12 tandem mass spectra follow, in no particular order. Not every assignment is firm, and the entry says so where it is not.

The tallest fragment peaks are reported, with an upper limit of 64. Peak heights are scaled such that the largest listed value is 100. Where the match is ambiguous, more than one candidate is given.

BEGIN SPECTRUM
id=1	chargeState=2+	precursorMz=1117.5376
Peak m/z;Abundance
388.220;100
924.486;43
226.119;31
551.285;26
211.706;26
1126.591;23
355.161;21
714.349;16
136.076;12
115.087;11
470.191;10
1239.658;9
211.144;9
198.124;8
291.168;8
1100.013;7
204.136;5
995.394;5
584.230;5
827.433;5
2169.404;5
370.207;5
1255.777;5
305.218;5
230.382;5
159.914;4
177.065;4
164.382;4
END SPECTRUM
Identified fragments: y2+ (204.14) | y3+ (291.17) | y4+ (388.22) | y5+ (551.29) | y6+ (714.35) | y7+ (827.43) | y8+ (924.49) | y10+ (1126.59) | y11+ (1239.66) | b2+ (226.12) | b3+ (355.16) | b4+ (470.19) | b5+ (584.23) | y4-H2O+ (370.21) | a2+ (198.12) | int PI (211.14) | Imm-Y (136.08)
Assignment: PQEN[+0.9840]NTFYITTPIYYPSGK, probable, 85%; PQENN[+0.9840]TFYITTPIYYPSGK, outside chance, 15%
The site of the modification is ambiguous.
Theoretical neutral mass: 2233.0579 Da
Bond coverage: 13 of 18
From protein: Methionine--tRNA ligase (metG, P37465)

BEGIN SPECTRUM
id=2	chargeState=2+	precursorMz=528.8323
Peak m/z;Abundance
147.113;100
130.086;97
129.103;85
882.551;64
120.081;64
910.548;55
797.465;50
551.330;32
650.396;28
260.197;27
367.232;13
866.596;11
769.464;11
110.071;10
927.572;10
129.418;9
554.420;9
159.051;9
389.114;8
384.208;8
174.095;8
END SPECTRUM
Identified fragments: y1+ (147.11) | y2+ (260.20) | b5+ (551.33) | b6+ (650.40) | b7+ (797.47) | b8+ (910.55) | y1-H2O+ (129.10) | y1-NH3+ (130.09) | a8+ (882.55) | Imm-F (120.08)
Assignment: Q[-17.0265]GIIRVFLK, favoured, 70%

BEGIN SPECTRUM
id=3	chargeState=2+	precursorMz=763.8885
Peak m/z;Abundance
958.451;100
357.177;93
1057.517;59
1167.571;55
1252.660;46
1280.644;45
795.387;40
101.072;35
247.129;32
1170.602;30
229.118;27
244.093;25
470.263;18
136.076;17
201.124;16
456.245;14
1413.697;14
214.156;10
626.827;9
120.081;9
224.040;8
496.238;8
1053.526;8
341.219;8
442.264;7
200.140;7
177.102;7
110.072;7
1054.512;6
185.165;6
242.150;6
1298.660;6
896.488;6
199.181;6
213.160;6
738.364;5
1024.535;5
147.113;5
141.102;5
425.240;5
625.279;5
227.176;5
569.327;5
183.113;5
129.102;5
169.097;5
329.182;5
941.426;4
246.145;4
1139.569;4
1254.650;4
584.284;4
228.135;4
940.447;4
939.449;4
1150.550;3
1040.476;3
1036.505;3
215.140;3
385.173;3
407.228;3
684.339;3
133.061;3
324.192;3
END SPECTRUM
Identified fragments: y2+ (247.13) | y5+ (625.28) | y6+ (738.36) | y7+ (795.39) | y8+ (958.45) | y9+ (1057.52) | y10+ (1170.60) | y11+ (1298.66) | y12+ (1413.70) | b2+ (229.12) | b3+ (357.18) | b4+ (470.26) | b5+ (569.33) | b9+ (1053.53) | b10+ (1167.57) | b11+ (1280.64) | y4-H2O+ (456.25) | y8-H2O+ (940.45) | y8-NH3+ (941.43) | b9-NH3+ (1036.51) | b10-NH3+ (1150.55) | a2+ (201.12) | a3+ (329.18) | a4+ (442.26) | a10+ (1139.57) | a11+ (1252.66) | int LV-CO (185.17) | int II-CO (199.18) | int NI-CO (200.14) | int LV (213.16) | int QL-CO (214.16) | int II (227.18) | int NI (228.14) | int QL (242.15) | int DQ (244.09) | int QLV (341.22) | Imm-Q (101.07) | Imm-Y (136.08)
Assignment: IDQLVYGLENIID plus a sodium ion in place of a proton (+21.982 Da), site not determined, probable, 90%
From protein: 4-hydroxy-tetrahydrodipicolinate reductase (dapB, P42976)

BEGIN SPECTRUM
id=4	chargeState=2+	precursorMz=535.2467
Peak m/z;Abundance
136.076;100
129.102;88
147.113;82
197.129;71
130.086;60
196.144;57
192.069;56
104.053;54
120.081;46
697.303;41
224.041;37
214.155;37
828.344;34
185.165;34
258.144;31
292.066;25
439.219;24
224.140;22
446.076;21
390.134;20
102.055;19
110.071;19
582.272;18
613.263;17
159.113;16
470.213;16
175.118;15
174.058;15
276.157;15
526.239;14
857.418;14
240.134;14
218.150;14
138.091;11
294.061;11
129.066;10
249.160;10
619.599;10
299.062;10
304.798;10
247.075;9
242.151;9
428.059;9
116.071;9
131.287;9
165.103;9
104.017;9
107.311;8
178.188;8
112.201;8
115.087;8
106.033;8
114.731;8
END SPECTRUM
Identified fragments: y1+ (147.11) | y2+ (276.16) | y3+ (439.22) | y4+ (582.27) | y5+ (697.30) | y6+ (828.34) | b2+ (242.15) | y1-H2O+ (129.10) | y1-NH3+ (130.09) | y2-H2O+ (258.14) | b2-H2O+ (224.14) | b4-H2O+ (470.21) | b5-H2O+ (613.26) | a2+ (214.16) | parent-H2O++ (526.24) | int MD (247.08) | int MDE[+14.0157] (390.13) | Imm-E (102.06) | Imm-M (104.05) | Imm-Y (136.08)
Assignment: QLMDE[+14.0157]YEK, probable, 85%
Theoretical neutral mass: 1068.4798 Da
Bond coverage: 6 of 7
From protein: UTP--glucose-1-phosphate uridylyltransferase (gtaB, Q05852)

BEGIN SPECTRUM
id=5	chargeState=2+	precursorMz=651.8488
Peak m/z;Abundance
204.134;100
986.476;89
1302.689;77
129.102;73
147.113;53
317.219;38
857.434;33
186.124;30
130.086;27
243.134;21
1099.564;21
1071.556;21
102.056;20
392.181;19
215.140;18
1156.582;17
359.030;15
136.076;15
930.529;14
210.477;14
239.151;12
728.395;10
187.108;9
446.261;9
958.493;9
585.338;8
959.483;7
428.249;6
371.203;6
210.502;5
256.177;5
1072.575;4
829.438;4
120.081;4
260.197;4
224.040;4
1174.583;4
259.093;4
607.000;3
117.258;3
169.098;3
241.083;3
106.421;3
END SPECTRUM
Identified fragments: y1+ (147.11) | y2+ (204.13) | y3+ (317.22) | y4+ (446.26) | b2+ (256.18) | b3+ (371.20) | b5+ (585.34) | b6+ (728.40) | b7+ (857.43) | b8+ (986.48) | b9+ (1099.56) | b10+ (1156.58) | y1-H2O+ (129.10) | y1-NH3+ (130.09) | y2-H2O+ (186.12) | y2-NH3+ (187.11) | y4-H2O+ (428.25) | b2-NH3+ (239.15) | a7+ (829.44) | parent+ (1302.69) | int LT (215.14) | int EE-H2O (241.08) | int EL (243.13) | int EE (259.09) | Imm-E (102.06)
Assignment: VRDLTE[+14.0157]EELGK, probable, 85%
Theoretical neutral mass: 1301.6827 Da
Bond coverage: 8 of 10
From protein: Small ribosomal subunit protein uS13 (rpsM, P20282)

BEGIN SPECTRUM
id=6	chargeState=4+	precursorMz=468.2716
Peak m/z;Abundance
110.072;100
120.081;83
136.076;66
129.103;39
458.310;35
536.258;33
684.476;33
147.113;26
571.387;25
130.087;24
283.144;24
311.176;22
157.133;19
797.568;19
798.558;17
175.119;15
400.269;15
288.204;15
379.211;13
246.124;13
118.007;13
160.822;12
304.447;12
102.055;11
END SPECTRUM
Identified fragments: no assignments
Assignment: none found

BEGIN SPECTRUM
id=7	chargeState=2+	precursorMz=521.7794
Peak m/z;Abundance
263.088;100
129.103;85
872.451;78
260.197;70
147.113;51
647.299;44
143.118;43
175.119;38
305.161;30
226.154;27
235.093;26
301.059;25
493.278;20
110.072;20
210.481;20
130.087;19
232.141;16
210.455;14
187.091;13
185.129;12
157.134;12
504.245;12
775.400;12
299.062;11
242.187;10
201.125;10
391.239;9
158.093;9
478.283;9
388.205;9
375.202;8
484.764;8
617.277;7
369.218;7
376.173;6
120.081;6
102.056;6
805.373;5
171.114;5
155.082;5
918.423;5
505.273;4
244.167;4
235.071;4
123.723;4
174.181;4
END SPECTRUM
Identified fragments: y1+ (175.12) | y3+ (375.20) | y4+ (504.25) | y5+ (647.30) | y6+ (775.40) | y6++ (388.21) | y7+ (872.45) | y8++ (493.28) | b2+ (171.11) | y1-NH3+ (158.09) | y8-NH3++ (484.76) | a2+ (143.12) | int PKE[+14.0157] (369.22) | Imm-E (102.06)
Assignment: GIPKE[+14.0157]EAER, probable, 90%
Theoretical neutral mass: 1041.5455 Da
Bond coverage: 7 of 8
From protein: Iron-sulfur cluster assembly protein SufD (sufD, O32165)

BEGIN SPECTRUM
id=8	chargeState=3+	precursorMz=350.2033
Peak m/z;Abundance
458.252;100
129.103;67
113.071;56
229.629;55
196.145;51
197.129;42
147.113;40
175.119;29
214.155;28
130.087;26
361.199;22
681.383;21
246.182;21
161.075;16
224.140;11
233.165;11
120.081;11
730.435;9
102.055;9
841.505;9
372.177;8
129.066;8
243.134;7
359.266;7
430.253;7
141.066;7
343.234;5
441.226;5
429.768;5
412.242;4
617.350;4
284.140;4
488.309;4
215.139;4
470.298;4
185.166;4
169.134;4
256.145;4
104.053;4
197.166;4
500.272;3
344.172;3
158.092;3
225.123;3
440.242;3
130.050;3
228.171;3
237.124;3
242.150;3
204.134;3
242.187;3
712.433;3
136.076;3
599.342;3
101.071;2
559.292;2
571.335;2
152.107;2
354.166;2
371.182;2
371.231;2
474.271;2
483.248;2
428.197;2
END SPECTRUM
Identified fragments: y1+ (147.11) | y2+ (246.18) | y3+ (359.27) | y4+ (488.31) | y5+ (617.35) | y6+ (730.44) | y7++ (429.77) | b4+ (430.25) | b5+ (559.29) | y1-H2O+ (129.10) | y1-NH3+ (130.09) | y2-H2O+ (228.17) | y4-H2O+ (470.30) | y5-H2O+ (599.34) | y7-NH3+ (841.51) | b4-H2O+ (412.24) | a2+ (161.08) | int LEE-H2O (354.17) | int KLE (371.23) | int LEE (372.18) | int KLEE (500.27) | Imm-E (102.06) | Imm-M (104.05)
Assignment: GMKLEEIVK isolated at M+2, secure, 99%
Theoretical neutral mass: 1045.5842 Da
Bond coverage: 7 of 8
From protein: UDP-N-acetylmuramoyl-tripeptide--D-alanyl-D-alanine ligase (murF, P96613)

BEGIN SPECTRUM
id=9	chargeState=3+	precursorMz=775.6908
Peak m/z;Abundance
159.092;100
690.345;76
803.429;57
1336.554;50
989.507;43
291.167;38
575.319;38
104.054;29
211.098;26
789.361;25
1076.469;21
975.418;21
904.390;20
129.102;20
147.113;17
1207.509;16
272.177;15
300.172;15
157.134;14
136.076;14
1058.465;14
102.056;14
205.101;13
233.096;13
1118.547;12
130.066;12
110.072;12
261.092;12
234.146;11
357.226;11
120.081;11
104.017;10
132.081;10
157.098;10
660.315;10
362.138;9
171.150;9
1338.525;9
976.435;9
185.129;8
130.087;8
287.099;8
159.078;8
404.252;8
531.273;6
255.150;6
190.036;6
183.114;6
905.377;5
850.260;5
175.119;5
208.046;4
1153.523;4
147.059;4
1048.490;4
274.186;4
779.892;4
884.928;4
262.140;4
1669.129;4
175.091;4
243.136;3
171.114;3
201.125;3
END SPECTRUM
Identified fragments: y1+ (147.11) | y2+ (234.15) | y3+ (291.17) | y4+ (404.25) | y6+ (575.32) | y7+ (690.35) | y8+ (803.43) | y9+ (989.51) | y10+ (1118.55) | b3+ (357.23) | b4+ (531.27) | b5+ (660.32) | b6+ (789.36) | b7+ (904.39) | b8+ (975.42) | b9+ (1076.47) | b10+ (1207.51) | b11+ (1336.55) | y1-H2O+ (129.10) | y1-NH3+ (130.09) | b9-H2O+ (1058.47) | int IG (171.11) | int TV-H2O (183.11) | int TV (201.13) | int TM-CO (205.10) | int TM (233.10) | int ME (261.09) | int WI-CO (272.18) | int DGN (287.10) | int WI (300.17) | int TME (362.14) | Imm-E (102.06) | Imm-M (104.05) | Imm-W (159.09)
Assignment: RTVC[+71.0371]EEN[+0.9840]ATMEWIDGNIGSK, probable, 90%
From protein: Iron-sulfur cluster assembly protein SufB (sufB, O32162)

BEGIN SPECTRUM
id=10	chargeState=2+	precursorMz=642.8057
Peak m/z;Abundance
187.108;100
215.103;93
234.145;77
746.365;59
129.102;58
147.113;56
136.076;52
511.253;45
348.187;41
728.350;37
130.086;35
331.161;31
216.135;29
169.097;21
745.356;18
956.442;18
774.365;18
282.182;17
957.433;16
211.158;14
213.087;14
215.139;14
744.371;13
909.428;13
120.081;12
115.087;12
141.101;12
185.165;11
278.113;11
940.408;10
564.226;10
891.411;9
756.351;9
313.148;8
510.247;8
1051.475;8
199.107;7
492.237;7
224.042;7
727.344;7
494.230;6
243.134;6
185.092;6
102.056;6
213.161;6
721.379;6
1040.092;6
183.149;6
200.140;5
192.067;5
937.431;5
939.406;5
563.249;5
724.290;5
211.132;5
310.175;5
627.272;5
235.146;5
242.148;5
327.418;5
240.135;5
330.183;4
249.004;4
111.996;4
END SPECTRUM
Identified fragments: y1+ (147.11) | y2+ (234.15) | y3+ (348.19) | y4+ (511.25) | y6+ (721.38) | y8+ (957.43) | b2+ (215.10) | b5+ (564.23) | b7+ (774.37) | b8+ (937.43) | b9+ (1051.48) | y1-H2O+ (129.10) | y1-NH3+ (130.09) | y2-H2O+ (216.14) | y3-H2O+ (330.18) | y3-NH3+ (331.16) | y4-NH3+ (494.23) | y8-H2O+ (939.41) | y8-NH3+ (940.41) | b3-H2O+ (310.18) | b7-H2O+ (756.35) | a2+ (187.11) | a7+ (746.37) | a8+ (909.43) | int VL-CO (185.17) | int VL (213.16) | int YN (278.11) | int PD[+23.9581]PIYN (724.29) | Imm-Y (136.08)
Assignment: DVLPDPIYNSK, carrying an aluminium ion in place of three protons (+23.958 Da) at an undetermined site, probable, 90%
From protein: Small ribosomal subunit protein uS7 (rpsG, P21469)

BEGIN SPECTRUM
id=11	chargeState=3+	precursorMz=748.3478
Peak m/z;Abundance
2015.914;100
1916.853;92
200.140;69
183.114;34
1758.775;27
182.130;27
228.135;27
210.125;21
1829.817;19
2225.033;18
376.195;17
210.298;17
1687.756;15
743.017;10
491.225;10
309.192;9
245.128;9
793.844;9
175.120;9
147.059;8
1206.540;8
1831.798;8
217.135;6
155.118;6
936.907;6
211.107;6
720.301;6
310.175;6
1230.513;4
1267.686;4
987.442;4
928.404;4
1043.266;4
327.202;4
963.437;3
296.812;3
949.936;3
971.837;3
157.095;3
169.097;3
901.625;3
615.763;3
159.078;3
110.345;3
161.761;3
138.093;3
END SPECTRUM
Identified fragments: y1+ (175.12) | y3+ (376.20) | y4+ (491.23) | y6+ (720.30) | y13++ (793.84) | y14+ (1687.76) | y15+ (1758.78) | y16+ (1829.82) | y17+ (1916.85) | y18+ (2015.91) | b2+ (228.14) | b3+ (327.20) | y17-H2O++ (949.94) | b2-H2O+ (210.13) | b2-NH3+ (211.11) | b3-H2O+ (309.19) | b3-NH3+ (310.18) | a2+ (200.14) | int SA (159.08) | int PF-CO (217.14) | int PF (245.13)
Assignment: QVVSAATAC[+71.0371]IPFLENDDSNR with a sodium ion in place of a proton (+21.982 Da); the site is not settled, uncertain, 40%

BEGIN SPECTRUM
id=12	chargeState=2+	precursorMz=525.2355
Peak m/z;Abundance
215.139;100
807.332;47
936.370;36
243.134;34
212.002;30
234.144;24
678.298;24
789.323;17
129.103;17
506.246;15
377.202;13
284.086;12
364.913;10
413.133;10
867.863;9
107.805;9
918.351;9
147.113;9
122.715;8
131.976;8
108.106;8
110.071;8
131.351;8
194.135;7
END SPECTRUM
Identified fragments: y1+ (147.11) | y2+ (234.14) | y3+ (377.20) | y4+ (506.25) | y6+ (678.30) | y7+ (807.33) | y8+ (936.37) | b2+ (243.13) | y1-H2O+ (129.10) | y7-H2O+ (789.32) | a2+ (215.14)
Assignment: IEEGDEE[+14.0157]SK, favoured, 80%; IEEGDE[+14.0157]ESK, outside chance, 5%
The site of the modification is ambiguous.
From protein: RNA polymerase sigma factor SigA (sigA, P06224)

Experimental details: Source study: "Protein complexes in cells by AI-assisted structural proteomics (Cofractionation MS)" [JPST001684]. The sample originates from Bacillus subtilis subsp. subtilis str. 168. Proteins were cut into peptides with trypsin. Spectra from Q Exactive.